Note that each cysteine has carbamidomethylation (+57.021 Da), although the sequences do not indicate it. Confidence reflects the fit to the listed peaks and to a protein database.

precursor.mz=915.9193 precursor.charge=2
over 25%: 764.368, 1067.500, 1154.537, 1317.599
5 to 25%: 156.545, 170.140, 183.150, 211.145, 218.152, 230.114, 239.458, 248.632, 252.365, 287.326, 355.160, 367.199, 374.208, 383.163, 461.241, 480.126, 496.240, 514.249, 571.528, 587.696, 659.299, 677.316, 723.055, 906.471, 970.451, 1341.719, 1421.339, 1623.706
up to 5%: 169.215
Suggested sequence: ESSPLYSPGFSDSTSAAK
Conf.: high
Formula: C79H119N19O31 | Intensity explained: 70% | Backbone bonds with an ion: 6 of 17 | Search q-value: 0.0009 | Source protein: Microtubule-associated protein 1B (Map1b, P14873) | Protein positions: 1787-1804 | Taxon: Mus musculus | Measured neutral mass: 1829.824 Da
Fragment assignments:
m/z 183.150: int. PL-28
m/z 211.145: int. PL
m/z 218.152: y2
m/z 230.114: int. SAA
m/z 374.208: int. PLY
m/z 383.163: b4-18
m/z 461.241: int. SPLY
m/z 496.240: b5-18
m/z 514.249: b5
m/z 659.299: y13^2
m/z 677.316: b6
m/z 764.368: y15^2
m/z 970.451: y10
m/z 1067.500: y11
m/z 1154.537: y12
m/z 1317.599: y13

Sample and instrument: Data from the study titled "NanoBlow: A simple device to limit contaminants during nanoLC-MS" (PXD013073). Sample organism: Mus musculus. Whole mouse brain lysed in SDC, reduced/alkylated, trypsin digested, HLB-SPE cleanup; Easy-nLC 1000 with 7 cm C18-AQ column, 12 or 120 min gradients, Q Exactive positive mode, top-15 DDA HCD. Conditions of this sample: material: brain tryptic digest; dose: 100 ng peptide injected. Proteins were proteolysed with trypsin. Precursors were fragmented using HCD; instrument: Q Exactive.